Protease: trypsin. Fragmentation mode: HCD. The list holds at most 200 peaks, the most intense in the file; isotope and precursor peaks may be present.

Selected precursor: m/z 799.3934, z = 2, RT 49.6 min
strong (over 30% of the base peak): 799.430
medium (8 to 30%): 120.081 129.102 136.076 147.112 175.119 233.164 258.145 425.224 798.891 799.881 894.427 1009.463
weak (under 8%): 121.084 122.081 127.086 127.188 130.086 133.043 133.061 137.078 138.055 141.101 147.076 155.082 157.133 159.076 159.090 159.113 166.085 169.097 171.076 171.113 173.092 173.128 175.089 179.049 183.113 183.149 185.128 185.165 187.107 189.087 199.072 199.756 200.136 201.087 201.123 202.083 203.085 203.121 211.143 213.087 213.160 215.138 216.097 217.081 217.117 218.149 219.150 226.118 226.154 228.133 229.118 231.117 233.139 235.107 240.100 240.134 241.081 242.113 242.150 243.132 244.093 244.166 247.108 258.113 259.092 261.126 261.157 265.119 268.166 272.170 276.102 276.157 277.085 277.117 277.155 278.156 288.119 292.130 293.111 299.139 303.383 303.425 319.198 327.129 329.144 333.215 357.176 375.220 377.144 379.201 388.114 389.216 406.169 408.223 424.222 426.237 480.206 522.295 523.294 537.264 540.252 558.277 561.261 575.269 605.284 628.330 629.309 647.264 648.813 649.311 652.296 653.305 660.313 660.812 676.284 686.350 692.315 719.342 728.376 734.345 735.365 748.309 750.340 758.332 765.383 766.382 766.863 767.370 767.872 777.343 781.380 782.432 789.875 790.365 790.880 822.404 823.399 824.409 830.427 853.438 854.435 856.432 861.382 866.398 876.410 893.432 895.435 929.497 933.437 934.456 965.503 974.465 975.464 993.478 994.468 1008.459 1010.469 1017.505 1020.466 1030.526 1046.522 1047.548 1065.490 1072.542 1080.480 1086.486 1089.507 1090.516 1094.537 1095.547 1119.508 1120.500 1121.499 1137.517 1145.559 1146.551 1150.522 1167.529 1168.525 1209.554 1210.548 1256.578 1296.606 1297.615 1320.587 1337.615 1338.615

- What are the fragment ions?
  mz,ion
147.112,y1 +K
218.149,y2 +A
319.198,y3 +T
765.383,y7
894.427,y8 +E
993.478,y9 +V
1094.537,y10 +T
1209.554,y11 +D
1337.615,y12 +Q
261.157,b2 +FL
389.216,b3 +Q
605.284,b5 +DT
129.102,y1-H2O
130.086,y1-NH3
201.123,y2-NH3
830.427,y8-CH4SO
876.410,y8-H2O
929.497,y9-CH4SO
1145.559,y11-CH4SO
1320.587,y12-NH3
660.313,y12-H2O^2
686.350,b6-H2O
233.164,a2
790.880,p-NH3^2
357.176,int. LQD
120.081,immonium F
121.084,immonium F M+1
660.812,y12-H2O^2 M+1
766.382,y7 M+1
895.435,y8 M+1
1095.547,y10 M+1
1210.548,y11 M+1
1338.615,y12 M+1

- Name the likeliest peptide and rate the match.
  FLQDTVEEM(+15.99)AVTAK (firm, 99%)

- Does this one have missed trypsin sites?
  Count: 0.

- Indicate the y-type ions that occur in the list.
  y1, y2, y3, y7, y8, y9, y10, y11 and y12.

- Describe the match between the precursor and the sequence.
  Calculated m/z: 799.3925; error: +1.1 ppm.